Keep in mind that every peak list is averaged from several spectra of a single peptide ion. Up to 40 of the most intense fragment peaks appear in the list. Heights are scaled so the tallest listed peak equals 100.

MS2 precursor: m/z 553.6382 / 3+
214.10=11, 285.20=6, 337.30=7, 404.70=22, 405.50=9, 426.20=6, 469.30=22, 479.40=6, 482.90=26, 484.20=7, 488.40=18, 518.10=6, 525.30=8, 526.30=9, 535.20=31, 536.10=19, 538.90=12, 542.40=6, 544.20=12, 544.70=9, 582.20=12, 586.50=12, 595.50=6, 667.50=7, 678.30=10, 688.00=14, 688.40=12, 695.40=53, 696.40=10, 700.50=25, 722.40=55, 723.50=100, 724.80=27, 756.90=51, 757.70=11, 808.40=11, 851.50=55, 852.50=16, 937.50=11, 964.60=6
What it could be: {"NVAPEALIEYADIIK": 0.99}
Modifications: none
Molecular formula: C76H123N17O24
Monoisotopic mass: 1657.8927 Da
Bonds covered: 9 of 14
Protein match: Nicotinamide riboside kinase (nrk1, Q9C0W1)
Protein positions: 91-105
Taxon: Schizosaccharomyces pombe
Stretches of unproven order: N1-V2, P4-A6, Y10-A11, D12-I13
Assigned peaks:
214.10=11 [b2], 285.20=6 [b3], 337.30=7 [unassigned], 404.70=22 [b8++], 405.50=9 [unassigned], 426.20=6 [y7++], 469.30=22 [b9++], 479.40=6 [unassigned], 482.90=26 [y8++], 484.20=7 [unassigned], 488.40=18 [y4], 518.10=6 [unassigned], 525.30=8 [unassigned], 526.30=9 [unassigned], 535.20=31 [unassigned], 536.10=19 [unassigned], 538.90=12 [unassigned], 542.40=6 [unassigned], 544.20=12 [unassigned], 544.70=9 [unassigned], 582.20=12 [b6], 586.50=12 [b11++], 595.50=6 [unassigned], 667.50=7 [unassigned], 678.30=10 [b7-NH3], 688.00=14 [y12++], 688.40=12 [unassigned], 695.40=53 [b7], 696.40=10 [b7 isotope], 700.50=25 [b13++], 722.40=55 [y6], 723.50=100 [y13++], 724.80=27 [unassigned], 756.90=51 [b14++], 757.70=11 [unassigned], 808.40=11 [b8], 851.50=55 [y7], 852.50=16 [y7 isotope], 937.50=11 [b9], 964.60=6 [y8]

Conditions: Species of origin: Schizosaccharomyces pombe. The fragmentation method was CID. MS2 resolution: low (0.5 m/z tolerance).